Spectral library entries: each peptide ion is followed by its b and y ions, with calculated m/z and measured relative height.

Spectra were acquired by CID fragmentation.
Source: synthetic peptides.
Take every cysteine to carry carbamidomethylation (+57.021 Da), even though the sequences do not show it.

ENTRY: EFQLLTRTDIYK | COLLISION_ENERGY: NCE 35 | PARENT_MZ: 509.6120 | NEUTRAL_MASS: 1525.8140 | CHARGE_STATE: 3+
147.113 | 0.008 (y(1)); 155.592 | 0.001 (y(2)++)
212.134 | 0.001 (y(3)++); 277.118 | 0.014 (b(2))
310.176 | 0.034 (y(2)); 320.171 | 0.005 (y(5)++)
398.222 | 0.167 (y(6)++); 405.177 | 0.004 (b(3))
423.260 | 0.117 (y(3)); 444.751 | 0.010 (b(7)++)
448.745 | 1.000 (y(7)++); 495.274 | 0.008 (b(8)++)
505.287 | 0.001 (y(8)++); 518.261 | 0.002 (b(4))
538.287 | 0.021 (y(4)); 552.788 | 0.024 (b(9)++)
561.830 | 0.572 (y(9)++); 609.330 | 0.004 (b(10)++)
625.859 | 0.136 (y(10)++); 631.345 | 0.005 (b(5))
639.335 | 0.089 (y(5)); 690.862 | 0.007 (b(11)++)
699.393 | 0.010 (y(11)++); 732.393 | 0.002 (b(6))
795.436 | 0.003 (y(6)); 888.494 | 0.001 (b(7))
896.484 | 0.002 (y(7)); 989.541 | 0.001 (b(8))
$$$$

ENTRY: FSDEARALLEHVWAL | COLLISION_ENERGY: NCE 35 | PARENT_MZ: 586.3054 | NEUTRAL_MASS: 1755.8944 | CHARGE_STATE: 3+
203.139 | 0.064 (y(2)); 235.108 | 0.033 (b(2))
313.176 | 0.004 (y(5)++); 350.135 | 0.009 (b(3))
353.661 | 0.006 (b(6)++); 389.180 | 0.035 (b(7)++)
389.218 | 0.035 (y(3)); 434.240 | 0.013 (y(7)++)
445.722 | 0.040 (b(8)++); 479.177 | 0.031 (b(4))
488.287 | 0.023 (y(4)); 490.782 | 0.009 (y(8)++)
502.264 | 0.032 (b(9)++); 526.300 | 0.008 (y(9)++)
550.214 | 0.021 (b(5)); 604.351 | 0.011 (y(10)++)
625.346 | 0.012 (y(5)); 635.315 | 0.077 (b(11)++)
639.870 | 0.039 (y(11)++); 684.849 | 0.134 (b(12)++)
704.391 | 0.055 (y(12)++); 706.315 | 0.011 (b(6))
754.388 | 0.052 (y(6)); 761.904 | 0.470 (y(13)++)
777.889 | 0.457 (b(13)++); 805.420 | 0.224 (y(14)++)
813.407 | 1.000 (b(14)++); 867.472 | 0.053 (y(7))
890.437 | 0.015 (b(8)); 980.556 | 0.004 (y(8))
1003.521 | 0.005 (b(9)); 1051.594 | 0.003 (y(9))
1132.563 | 0.004 (b(10)); 1207.695 | 0.001 (y(10))
1269.622 | 0.001 (b(11))
$$$$

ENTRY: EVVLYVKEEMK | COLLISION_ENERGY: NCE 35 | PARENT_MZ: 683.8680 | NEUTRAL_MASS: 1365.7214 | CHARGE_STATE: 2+
229.118 | 0.122 (b(2)); 278.153 | 0.316 (y(2))
328.187 | 0.229 (b(3)); 382.205 | 0.016 (y(6)++)
407.196 | 0.081 (y(3)); 416.252 | 0.016 (b(7)++)
441.271 | 0.108 (b(4)); 463.736 | 0.097 (y(7)++)
520.278 | 0.335 (y(8)++); 536.238 | 0.285 (y(4))
545.295 | 0.029 (b(9)++); 569.812 | 0.779 (y(9)++)
604.334 | 0.155 (b(5)); 619.347 | 0.166 (y(10)++)
664.333 | 0.349 (y(5)); 703.403 | 0.146 (b(6))
763.402 | 0.531 (y(6)); 831.497 | 0.034 (b(7))
926.465 | 1.000 (y(7)); 960.540 | 0.095 (b(8))
1039.549 | 0.547 (y(8)); 1089.583 | 0.443 (b(9))
1138.618 | 0.278 (y(9)); 1220.623 | 0.138 (b(10))
1237.686 | 0.035 (y(10))
$$$$

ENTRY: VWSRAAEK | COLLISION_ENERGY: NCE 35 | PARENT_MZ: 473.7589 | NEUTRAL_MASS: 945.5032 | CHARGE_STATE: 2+
147.113 | 0.146 (y(1)); 265.148 | 0.006 (b(4)++)
276.155 | 0.076 (y(2)); 286.155 | 0.205 (b(2))
331.185 | 0.029 (y(6)++); 336.185 | 0.016 (b(6)++)
347.193 | 0.048 (y(3)); 373.187 | 0.065 (b(3))
400.706 | 0.044 (b(7)++); 418.230 | 0.100 (y(4))
424.225 | 0.612 (y(7)++); 529.288 | 0.055 (b(4))
574.331 | 0.058 (y(5)); 600.325 | 0.055 (b(5))
661.363 | 1.000 (y(6)); 671.362 | 0.306 (b(6))
800.405 | 0.931 (b(7)); 847.442 | 0.173 (y(7))
$$$$

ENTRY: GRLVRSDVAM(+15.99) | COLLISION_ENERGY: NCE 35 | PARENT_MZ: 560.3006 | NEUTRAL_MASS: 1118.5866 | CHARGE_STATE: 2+
166.053 | 0.013 (y(1)); 214.130 | 0.029 (b(2))
237.090 | 0.033 (y(2)); 291.695 | 0.030 (b(5)++)
327.214 | 0.013 (b(3)); 335.211 | 0.019 (b(6)++)
336.159 | 0.012 (y(3)); 392.725 | 1.000 (b(7)++)
397.197 | 0.002 (y(7)++); 426.282 | 0.022 (b(4))
442.259 | 0.161 (b(8)++); 451.186 | 0.011 (y(4))
477.778 | 0.306 (b(9)++); 531.790 | 0.009 (y(9)++)
538.218 | 0.013 (y(5)); 582.383 | 0.020 (b(5))
669.415 | 0.004 (b(6)); 694.319 | 0.013 (y(6))
784.442 | 0.017 (b(7)); 793.387 | 0.018 (y(7))
883.511 | 0.003 (b(8)); 906.471 | 0.051 (y(8))
954.548 | 0.017 (b(9))
$$$$

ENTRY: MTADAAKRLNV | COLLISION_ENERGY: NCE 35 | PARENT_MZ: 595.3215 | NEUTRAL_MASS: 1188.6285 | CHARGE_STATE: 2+
232.129 | 0.058 (y(2)); 233.095 | 0.193 (b(2))
304.133 | 0.052 (b(3)); 315.208 | 0.009 (y(5)++)
345.168 | 0.037 (b(7)++); 345.213 | 0.037 (y(3))
350.727 | 0.039 (y(6)++); 386.245 | 0.315 (y(7)++)
419.159 | 0.325 (b(4)); 423.219 | 0.057 (b(8)++)
443.759 | 0.344 (y(8)++); 479.277 | 1.000 (y(9)++)
479.761 | 0.323 (b(9)++); 490.197 | 0.153 (b(5))
501.314 | 0.601 (y(4)); 529.801 | 0.834 (y(10)++)
536.782 | 0.561 (b(10)++); 561.234 | 0.106 (b(6))
629.409 | 0.579 (y(5)); 689.329 | 0.046 (b(7))
700.446 | 0.628 (y(6)); 771.484 | 0.819 (y(7))
845.430 | 0.152 (b(8)); 886.510 | 0.376 (y(8))
957.548 | 0.413 (y(9)); 958.514 | 0.289 (b(9))
1058.595 | 0.118 (y(10)); 1072.557 | 0.007 (b(10))
$$$$